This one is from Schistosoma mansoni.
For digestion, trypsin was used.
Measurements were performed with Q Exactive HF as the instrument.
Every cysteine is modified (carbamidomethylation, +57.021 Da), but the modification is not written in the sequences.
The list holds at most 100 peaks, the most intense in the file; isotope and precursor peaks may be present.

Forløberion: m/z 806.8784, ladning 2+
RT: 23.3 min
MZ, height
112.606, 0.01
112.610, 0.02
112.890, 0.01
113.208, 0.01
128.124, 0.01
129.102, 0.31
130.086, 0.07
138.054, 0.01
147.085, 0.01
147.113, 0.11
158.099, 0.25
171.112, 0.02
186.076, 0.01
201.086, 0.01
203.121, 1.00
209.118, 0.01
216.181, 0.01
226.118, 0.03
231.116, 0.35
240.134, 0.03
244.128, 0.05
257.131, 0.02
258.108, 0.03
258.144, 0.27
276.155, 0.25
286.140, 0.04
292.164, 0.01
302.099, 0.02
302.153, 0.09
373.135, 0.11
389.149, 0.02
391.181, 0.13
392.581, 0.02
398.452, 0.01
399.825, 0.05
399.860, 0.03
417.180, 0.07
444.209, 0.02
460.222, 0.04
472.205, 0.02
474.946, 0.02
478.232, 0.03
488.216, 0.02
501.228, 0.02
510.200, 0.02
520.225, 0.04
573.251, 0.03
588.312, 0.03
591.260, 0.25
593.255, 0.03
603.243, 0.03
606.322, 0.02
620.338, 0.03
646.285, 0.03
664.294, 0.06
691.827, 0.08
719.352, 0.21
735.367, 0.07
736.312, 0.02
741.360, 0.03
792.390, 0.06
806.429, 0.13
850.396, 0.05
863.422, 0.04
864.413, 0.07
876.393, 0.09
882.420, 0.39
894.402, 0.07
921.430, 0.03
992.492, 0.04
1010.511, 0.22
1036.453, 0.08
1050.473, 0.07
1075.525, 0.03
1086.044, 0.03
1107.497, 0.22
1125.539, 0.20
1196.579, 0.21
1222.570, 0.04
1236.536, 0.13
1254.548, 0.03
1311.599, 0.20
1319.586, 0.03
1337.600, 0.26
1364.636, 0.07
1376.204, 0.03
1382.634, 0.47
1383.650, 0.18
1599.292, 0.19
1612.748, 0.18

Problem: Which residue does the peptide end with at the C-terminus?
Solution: Residue: lysine (K).

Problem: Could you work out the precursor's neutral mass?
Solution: 1611.742 Da [(m/z − 1.00728) × 2].

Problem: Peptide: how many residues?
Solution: Length: 14 residues.

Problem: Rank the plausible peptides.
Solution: MVADADKYKAEDEK 0.99

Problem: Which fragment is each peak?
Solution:
y1-18 129.102
y1-17 130.086
y1 147.113
VA internal 171.112
AE internal 201.086
a2 203.121
b2 231.116
DK internal 244.128
ADA internal 258.108
y2-18 258.144
y2 276.155
VAD internal 286.140
KY internal 292.164
DAD internal 302.099
b3 302.153
ADAD internal 373.135
y3 391.181
b4 417.180
KAED internal 444.209
a5 460.222
ADKY internal 478.232
b5 488.216
y4 520.225
y5-18 573.251
y5 591.260
b6 603.243
y12^2 691.827
y6 719.352
y13^2 741.360
y7-18 864.413
b8-18 876.393
y7 882.420
b8 894.402
y8-18 992.492
y8 1010.511
b10-18 1075.525
y9 1125.539
y10 1196.579
b11 1222.570
y11 1311.599
b12-18 1319.586
b12 1337.600
y12-18 1364.636
y12 1382.634
precursor 1612.748

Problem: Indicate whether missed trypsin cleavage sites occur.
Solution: The count is 2, after K7 and K9.

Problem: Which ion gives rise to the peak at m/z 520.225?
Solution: The peak at m/z 520.225 is assigned to y4, which represents the last 4 residues (EDEK), charge 1+.

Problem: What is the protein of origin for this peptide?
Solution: Heat shock 70 kDa protein homolog (P08418), residues 516 to 529; it is shared, with other genes numbering 3.

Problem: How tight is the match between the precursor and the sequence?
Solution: Calculated m/z 806.8798 implies an error of -1.7 ppm.